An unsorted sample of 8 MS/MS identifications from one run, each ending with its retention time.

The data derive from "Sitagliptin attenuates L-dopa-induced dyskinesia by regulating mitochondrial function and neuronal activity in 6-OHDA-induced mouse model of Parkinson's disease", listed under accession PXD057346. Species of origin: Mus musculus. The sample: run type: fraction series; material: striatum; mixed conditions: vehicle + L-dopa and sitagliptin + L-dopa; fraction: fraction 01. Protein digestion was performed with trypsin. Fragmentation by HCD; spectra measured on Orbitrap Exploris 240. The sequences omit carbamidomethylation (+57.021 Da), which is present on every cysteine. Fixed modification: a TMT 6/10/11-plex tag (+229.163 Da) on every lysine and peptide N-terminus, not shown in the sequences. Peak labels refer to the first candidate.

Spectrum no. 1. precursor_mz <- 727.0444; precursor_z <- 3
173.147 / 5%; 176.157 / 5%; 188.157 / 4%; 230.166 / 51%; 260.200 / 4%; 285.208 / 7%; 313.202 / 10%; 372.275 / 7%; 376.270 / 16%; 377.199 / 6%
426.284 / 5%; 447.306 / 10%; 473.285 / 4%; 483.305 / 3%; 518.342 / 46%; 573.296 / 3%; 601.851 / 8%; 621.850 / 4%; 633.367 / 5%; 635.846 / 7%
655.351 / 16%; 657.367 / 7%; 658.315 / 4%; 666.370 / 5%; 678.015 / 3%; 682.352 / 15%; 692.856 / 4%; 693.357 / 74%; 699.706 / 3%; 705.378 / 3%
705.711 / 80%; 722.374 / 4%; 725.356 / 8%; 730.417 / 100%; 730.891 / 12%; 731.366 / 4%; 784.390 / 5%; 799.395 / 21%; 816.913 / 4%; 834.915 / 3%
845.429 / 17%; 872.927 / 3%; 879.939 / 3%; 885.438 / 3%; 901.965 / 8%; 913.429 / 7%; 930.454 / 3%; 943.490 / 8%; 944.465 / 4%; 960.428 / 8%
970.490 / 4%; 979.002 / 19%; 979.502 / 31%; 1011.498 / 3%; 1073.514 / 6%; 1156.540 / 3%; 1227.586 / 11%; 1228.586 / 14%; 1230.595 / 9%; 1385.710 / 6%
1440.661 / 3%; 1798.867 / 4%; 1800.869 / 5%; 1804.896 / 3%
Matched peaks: 730.42 is y5+; 705.71 is precursor-CH4SO+++; 230.17 is tag ion; 518.34 is y3+; 845.43 is y12++; 655.35 is b5-CH4SO+; 376.27 is y1+; 730.89 is y9++; 447.31 is y2+; 725.36 is b9++; 601.85 is y7++; 901.97 is y13++; 913.43 is b7-CH4SO+; 657.37 is y8-H2O++; 1385.71 is b9-CH4SO+; 377.20 is b1+; 633.37 is y4+; 426.28 is b2-CH4SO+; 666.37 is y8++; 784.39 is b6-CH4SO+; 816.91 is y11++; 731.37 is internal DEEK; 722.37 is y9-NH3++; 483.31 is b3-CH4SO+
Matches: {"M(ox)LGGDEEKDPDAAK": "99%"}
Retention time: 39.0 min

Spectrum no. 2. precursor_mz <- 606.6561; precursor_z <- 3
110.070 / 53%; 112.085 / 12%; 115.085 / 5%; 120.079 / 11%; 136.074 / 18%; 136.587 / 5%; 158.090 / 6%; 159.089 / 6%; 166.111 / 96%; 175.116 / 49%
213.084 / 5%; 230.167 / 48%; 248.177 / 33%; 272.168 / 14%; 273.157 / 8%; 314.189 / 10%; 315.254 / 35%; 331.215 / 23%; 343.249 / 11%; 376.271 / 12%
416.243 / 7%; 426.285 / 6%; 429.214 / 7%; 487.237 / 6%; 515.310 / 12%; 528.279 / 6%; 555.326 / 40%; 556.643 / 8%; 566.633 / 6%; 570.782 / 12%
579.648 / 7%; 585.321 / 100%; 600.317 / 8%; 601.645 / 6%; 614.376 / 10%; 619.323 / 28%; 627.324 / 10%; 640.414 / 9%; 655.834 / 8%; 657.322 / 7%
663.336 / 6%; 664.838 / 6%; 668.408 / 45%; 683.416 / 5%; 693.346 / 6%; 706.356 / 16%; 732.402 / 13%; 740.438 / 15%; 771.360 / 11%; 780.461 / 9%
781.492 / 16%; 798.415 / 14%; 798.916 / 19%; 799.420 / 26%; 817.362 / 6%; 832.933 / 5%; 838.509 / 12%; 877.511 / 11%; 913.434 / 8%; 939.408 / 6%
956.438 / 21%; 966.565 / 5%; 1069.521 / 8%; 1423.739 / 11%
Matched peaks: 585.32 is precursor-CH4SO+++; 166.11 is y2++; 175.12 is y1+; 230.17 is tag ion; 668.41 is b4-CH4SO+; 555.33 is b3-CH4SO+; 315.25 is a1+; 619.32 is b3+; 331.22 is y2+; 956.44 is y8-NH3+; 781.49 is b5-CH4SO+; 732.40 is b4+; 112.09 is imm(R-NH3); 838.51 is b6-CH4SO+; 343.25 is b1+; 771.36 is y6-NH3+; 1423.74 is b11-CH4SO+; 314.19 is y2-NH3+; 1069.52 is y9-NH3+; 655.83 is y11-H2O++; 600.32 is y10++; 273.16 is y4++; 429.21 is y3-NH3+; 657.32 is y5-NH3+; 528.28 is y4-NH3+; 426.29 is b2-CH4SO+; 664.84 is y11++; 158.09 is y1-NH3+; 487.24 is y8++; 966.57 is b7-CH4SO+
Matches: {"IM(ox)ELLGQNEVDRR": "99%"}
Retention time: 54.4 min

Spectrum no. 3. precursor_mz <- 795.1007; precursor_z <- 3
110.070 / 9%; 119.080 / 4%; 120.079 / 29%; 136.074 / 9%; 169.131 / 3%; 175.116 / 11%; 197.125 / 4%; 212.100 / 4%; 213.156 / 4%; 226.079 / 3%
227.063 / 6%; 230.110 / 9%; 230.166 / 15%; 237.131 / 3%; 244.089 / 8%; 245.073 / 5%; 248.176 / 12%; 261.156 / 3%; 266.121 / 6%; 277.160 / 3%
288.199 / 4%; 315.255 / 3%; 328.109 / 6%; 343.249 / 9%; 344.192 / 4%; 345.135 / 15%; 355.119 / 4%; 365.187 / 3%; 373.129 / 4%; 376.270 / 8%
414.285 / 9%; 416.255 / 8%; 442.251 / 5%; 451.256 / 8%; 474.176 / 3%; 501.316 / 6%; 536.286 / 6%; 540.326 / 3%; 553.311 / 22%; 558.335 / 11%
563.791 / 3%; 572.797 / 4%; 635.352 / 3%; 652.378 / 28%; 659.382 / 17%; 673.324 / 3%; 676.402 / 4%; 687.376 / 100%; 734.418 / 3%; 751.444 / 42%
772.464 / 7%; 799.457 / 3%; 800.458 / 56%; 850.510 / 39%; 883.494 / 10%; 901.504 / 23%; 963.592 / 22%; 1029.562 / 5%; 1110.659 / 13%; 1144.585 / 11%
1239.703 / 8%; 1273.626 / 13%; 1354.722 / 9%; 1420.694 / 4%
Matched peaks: 687.38 is b5+; 800.46 is b6+; 751.44 is y6+; 850.51 is y7+; 120.08 is imm(F); 652.38 is y5+; 901.50 is b7+; 553.31 is y4+; 963.59 is y8+; 659.38 is a5+; 230.17 is tag ion; 345.14 is internal TQD; 1273.63 is b10+; 1110.66 is y9+; 558.34 is b4+; 1144.59 is b9+; 175.12 is y1+; 883.49 is b7-H2O+; 1354.72 is y11+; 414.29 is b2+; 110.07 is imm(H); 343.25 is b1+; 230.11 is internal TQ; 244.09 is internal QD; 416.26 is y3+; 1239.70 is y10+; 772.46 is a6+; 536.29 is y4-NH3+; 266.12 is internal HQ; 501.32 is b3+; 227.06 is internal DE-H2O; 245.07 is internal DE; 1029.56 is b8+; 373.13 is internal QDE; 288.20 is y2+; 213.16 is internal LV; 355.12 is internal QDE-H2O; 1420.69 is b11+; 212.10 is internal TQ-H2O; 474.18 is internal TQDE; 261.16 is internal FL; 635.35 is y5-NH3+; 315.26 is a1+; 734.42 is y6-NH3+; 277.16 is y4++; 365.19 is internal VHQ; 237.13 is internal VH; 540.33 is b4-H2O+
Matches: {"LASGEITQDEFLVVVHQIR": "99%"}
Retention time: 92.2 min

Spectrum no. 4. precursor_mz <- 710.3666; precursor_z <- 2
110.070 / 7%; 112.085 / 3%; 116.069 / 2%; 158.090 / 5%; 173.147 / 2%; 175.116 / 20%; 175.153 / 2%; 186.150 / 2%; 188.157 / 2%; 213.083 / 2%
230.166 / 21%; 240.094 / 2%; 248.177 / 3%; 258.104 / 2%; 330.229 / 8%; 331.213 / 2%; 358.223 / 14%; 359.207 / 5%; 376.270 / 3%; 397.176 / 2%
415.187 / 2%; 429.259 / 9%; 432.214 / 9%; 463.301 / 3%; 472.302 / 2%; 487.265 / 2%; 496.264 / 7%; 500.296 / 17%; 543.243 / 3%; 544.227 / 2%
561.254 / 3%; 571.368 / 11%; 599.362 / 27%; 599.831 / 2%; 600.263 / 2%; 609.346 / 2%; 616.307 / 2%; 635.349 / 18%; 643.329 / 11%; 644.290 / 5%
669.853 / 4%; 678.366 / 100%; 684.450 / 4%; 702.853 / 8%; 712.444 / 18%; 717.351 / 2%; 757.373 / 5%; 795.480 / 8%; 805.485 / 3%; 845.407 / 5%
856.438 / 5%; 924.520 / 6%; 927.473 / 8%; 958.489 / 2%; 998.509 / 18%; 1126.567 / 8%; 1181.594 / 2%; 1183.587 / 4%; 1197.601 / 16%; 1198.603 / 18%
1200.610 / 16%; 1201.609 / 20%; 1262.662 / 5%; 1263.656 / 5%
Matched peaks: 678.37 is precursor-CH4SO++; 599.36 is b4+; 230.17 is tag ion; 175.12 is y1+; 712.44 is b5+; 998.51 is y9-CH4SO+; 500.30 is b3+; 358.22 is b1+; 571.37 is a4+; 429.26 is b2+; 432.21 is y3+; 927.47 is y8-CH4SO+; 330.23 is a1+; 795.48 is b6-CH4SO+; 924.52 is b7-CH4SO+; 158.09 is y1-NH3+; 644.29 is y5-CH4SO+; 757.37 is y6-CH4SO+; 856.44 is y7-CH4SO+; 684.45 is a5+; 543.24 is y4-H2O+; 112.09 is imm(R-NH3); 561.25 is y4+; 472.30 is a3+; 415.19 is y3-NH3+; 544.23 is y4-NH3+
Matches: {"QAAVLM(ox)EQER": "99%"}
Apparently also in the isolation window: EQETQISK/2 at m/z 710.90, with 376.27 is y1+; 463.30 is y2+; 487.27 is b2+; 616.31 is b3+; 717.35 is b4+; 805.49 is y5+; 845.41 is b5+; 958.49 is b6+
Retention time: 30.0 min

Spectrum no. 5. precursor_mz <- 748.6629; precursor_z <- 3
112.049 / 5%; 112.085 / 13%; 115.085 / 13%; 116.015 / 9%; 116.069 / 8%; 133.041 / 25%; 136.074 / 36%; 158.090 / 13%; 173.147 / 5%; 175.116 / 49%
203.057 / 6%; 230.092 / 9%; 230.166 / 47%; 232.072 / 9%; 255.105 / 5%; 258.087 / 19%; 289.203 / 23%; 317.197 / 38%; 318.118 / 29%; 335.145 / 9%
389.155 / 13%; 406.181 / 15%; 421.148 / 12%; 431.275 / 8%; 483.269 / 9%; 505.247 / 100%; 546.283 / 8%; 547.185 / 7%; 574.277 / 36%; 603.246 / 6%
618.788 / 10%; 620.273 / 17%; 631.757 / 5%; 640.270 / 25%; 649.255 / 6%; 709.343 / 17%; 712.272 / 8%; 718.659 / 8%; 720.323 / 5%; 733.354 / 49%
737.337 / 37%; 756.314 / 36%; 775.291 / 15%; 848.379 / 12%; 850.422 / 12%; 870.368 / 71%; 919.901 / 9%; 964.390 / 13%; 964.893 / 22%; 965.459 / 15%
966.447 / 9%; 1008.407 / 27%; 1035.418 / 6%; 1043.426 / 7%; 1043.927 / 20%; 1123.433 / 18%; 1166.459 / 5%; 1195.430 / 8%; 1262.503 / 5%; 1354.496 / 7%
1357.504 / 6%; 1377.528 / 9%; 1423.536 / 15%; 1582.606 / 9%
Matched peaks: 505.25 is y4+; 870.37 is b12++; 733.35 is y6+; 175.12 is y1+; 230.17 is tag ion; 317.20 is b1+; 737.34 is b4+; 756.31 is b10++; 136.07 is imm(Y); 574.28 is b3+; 318.12 is y2-NH3+; 1008.41 is y8+; 640.27 is y10++; 133.04 is imm(C(cam)); 289.20 is a1+; 964.89 is y15++ isotope; 258.09 is internal PC; 1123.43 is y9+; 620.27 is y5+; 709.34 is a4+; 406.18 is y3+; 389.16 is y3-NH3+; 158.09 is y1-NH3+; 112.09 is imm(R-NH3); 964.39 is y15++; 848.38 is y7+; 421.15 is internal PCY; 850.42 is b5+; 618.79 is b8++; 230.09 is internal PC-CO; 335.15 is y2+; 232.07 is internal AC; 919.90 is b13++; 1377.53 is y11-NH3+; 546.28 is a3+; 547.19 is internal DRDC; 649.26 is internal PCYID; 603.25 is y5-NH3+; 631.76 is y10-NH3++; 1262.50 is y10-NH3+
Matches: {"SPCYIDRDCDLDVACR": "99%"}
Retention time: 47.8 min

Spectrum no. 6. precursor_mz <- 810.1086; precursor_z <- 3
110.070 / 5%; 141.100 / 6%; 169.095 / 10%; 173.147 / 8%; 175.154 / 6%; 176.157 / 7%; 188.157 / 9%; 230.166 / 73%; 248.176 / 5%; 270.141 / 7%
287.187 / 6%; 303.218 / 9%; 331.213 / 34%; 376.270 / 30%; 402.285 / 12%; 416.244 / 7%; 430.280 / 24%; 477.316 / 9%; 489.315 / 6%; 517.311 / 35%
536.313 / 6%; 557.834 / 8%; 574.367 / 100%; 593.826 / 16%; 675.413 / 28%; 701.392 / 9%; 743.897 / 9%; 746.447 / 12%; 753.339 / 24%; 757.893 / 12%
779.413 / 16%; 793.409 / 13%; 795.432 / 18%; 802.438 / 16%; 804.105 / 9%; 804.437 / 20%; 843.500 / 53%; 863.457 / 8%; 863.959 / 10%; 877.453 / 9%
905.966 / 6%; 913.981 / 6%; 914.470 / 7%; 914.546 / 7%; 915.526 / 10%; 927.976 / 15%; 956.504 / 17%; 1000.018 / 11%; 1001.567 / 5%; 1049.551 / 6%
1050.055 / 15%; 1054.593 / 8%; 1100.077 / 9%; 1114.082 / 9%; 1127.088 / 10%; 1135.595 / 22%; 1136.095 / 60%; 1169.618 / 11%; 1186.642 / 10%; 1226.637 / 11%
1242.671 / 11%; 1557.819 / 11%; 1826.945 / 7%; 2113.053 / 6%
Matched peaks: 574.37 is y3+; 230.17 is tag ion; 843.50 is y6+; 517.31 is b3+; 331.21 is b1+; 376.27 is y1+; 675.41 is y4+; 430.28 is b2+; 804.44 is precursor-NH3+++; 956.50 is y17++; 802.44 is b6+; 593.83 is b9++; 927.98 is b17++; 1050.06 is y19++ isotope; 793.41 is b14++; 757.89 is b13++; 402.29 is a2+; 746.45 is y5+; 1000.02 is y18++; 1226.64 is b10-NH3+; 1169.62 is b9-NH3+; 1242.67 is y11+; 915.53 is b7+; 1186.64 is b9+; 169.10 is internal AP; 701.39 is b5+; 877.45 is b16++; 804.11 is precursor-H2O+++; 303.22 is a1+; 477.32 is y2+; 1054.59 is b8-NH3+; 270.14 is internal PAT; 1049.55 is y19++; 536.31 is b8++; 489.32 is a3+; 141.10 is internal AP-CO; 1001.57 is y8+
Matches: {"TVSPSTIRDGPSSAPATPTK": "99%"}
Retention time: 43.0 min

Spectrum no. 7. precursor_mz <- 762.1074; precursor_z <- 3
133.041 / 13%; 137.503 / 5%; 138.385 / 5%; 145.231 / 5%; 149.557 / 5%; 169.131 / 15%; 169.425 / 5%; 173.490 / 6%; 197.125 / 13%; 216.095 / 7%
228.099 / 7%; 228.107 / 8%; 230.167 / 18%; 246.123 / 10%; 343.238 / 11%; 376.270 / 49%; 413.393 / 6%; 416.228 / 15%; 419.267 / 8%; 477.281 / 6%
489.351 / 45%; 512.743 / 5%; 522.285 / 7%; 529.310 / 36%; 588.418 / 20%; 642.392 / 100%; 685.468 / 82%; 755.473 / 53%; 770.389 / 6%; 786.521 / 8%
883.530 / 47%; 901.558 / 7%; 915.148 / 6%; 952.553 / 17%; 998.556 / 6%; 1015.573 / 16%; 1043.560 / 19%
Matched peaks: 642.39 is b4+; 685.47 is y4+; 755.47 is b5+; 376.27 is y1+; 883.53 is b6+; 489.35 is y2+; 529.31 is b3+; 588.42 is y3+; 1043.56 is b7+; 230.17 is tag ion; 1015.57 is y7+; 169.13 is internal PV-CO; 416.23 is b2+; 133.04 is imm(C(cam)); 197.13 is internal PV; 343.24 is y4++; 786.52 is y5+; 216.10 is internal NT; 998.56 is y7-NH3+
Matches: {"GEILLQCLLDNTPVLK": "99%"}
Retention time: 118.5 min

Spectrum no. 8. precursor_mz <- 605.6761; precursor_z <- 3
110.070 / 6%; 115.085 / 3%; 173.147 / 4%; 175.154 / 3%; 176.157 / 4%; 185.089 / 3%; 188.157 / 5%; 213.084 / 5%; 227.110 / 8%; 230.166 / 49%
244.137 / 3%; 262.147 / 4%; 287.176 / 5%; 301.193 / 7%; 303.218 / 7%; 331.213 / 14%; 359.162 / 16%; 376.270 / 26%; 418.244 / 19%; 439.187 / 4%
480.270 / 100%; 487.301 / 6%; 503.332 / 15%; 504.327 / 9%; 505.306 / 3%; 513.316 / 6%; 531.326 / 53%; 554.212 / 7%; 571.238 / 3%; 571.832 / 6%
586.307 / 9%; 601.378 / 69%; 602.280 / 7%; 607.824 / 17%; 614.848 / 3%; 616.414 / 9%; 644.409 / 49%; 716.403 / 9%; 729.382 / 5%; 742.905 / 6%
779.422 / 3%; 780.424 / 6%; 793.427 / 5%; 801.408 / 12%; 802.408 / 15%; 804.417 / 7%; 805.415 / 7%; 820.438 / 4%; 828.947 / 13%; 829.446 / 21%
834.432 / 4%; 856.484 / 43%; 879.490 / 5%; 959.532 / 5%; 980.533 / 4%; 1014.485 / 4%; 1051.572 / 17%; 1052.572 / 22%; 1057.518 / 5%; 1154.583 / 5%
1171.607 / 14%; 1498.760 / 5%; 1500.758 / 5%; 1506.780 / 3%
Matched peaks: 480.27 is y6++; 601.38 is y3+; 531.33 is b3+; 644.41 is b4+; 230.17 is tag ion; 856.48 is b6+; 376.27 is y1+; 418.24 is b2+; 607.82 is b9++; 359.16 is internal DSR; 503.33 is a3+; 1171.61 is y8+; 331.21 is b1+; 716.40 is y4+; 586.31 is y8++; 504.33 is y2+; 616.41 is a4+; 301.19 is y3++; 303.22 is a1+; 742.91 is y11++; 513.32 is b3-H2O+; 487.30 is y2-NH3+; 1154.58 is y8-NH3+; 959.53 is y6+; 213.08 is internal PD; 571.24 is internal PDSRD; 185.09 is internal PD-CO; 244.14 is internal SR
Matches: {"TSLIPDSRDPQK": "99%"}
Retention time: 43.4 min